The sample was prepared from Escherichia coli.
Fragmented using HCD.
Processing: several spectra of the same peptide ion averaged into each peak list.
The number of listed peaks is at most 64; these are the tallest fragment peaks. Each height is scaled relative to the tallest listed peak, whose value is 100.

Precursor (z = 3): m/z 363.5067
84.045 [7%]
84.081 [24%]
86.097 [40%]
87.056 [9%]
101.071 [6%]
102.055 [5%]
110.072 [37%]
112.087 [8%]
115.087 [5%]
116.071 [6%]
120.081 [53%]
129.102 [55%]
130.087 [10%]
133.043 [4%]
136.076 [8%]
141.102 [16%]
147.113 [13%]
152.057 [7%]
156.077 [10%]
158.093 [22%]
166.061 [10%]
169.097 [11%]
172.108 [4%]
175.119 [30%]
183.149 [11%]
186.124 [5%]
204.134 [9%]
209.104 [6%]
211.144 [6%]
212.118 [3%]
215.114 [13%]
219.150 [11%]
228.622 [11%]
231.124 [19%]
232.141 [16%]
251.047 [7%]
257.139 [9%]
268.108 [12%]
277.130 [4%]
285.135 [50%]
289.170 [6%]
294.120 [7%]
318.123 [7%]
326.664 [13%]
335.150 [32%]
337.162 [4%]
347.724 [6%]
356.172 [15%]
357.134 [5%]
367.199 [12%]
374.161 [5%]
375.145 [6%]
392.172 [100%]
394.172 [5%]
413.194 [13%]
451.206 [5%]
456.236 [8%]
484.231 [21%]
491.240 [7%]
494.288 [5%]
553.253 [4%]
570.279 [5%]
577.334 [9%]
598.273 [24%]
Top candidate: FHAGANVGCGR (prob. 99%)
Molecular formula: C45H69N17O13S
Source protein: Large ribosomal subunit protein bL27 (rpmA, P0A7L8)
Taxon: Escherichia coli
Order taken from the database: F1-H2
Fragment matches: 392.172 y4 | 120.081 imm F | 285.135 b2 | 110.072 imm H | 335.150 y3 | 175.119 y1 | 598.273 b6 | 158.093 y1-17 | 484.231 b5 | 232.141 y2 | 356.172 b3 | 215.114 y2-17 | 413.194 b4 | 257.139 a2 | 87.056 imm N | 456.236 a5 | 112.087 imm R-17 | 318.123 y3-17 | 491.240 y5 | 375.145 y4-17 | 209.104 int. HA | 570.279 a6 | 374.161 y4-18 | 337.162 int. HAGA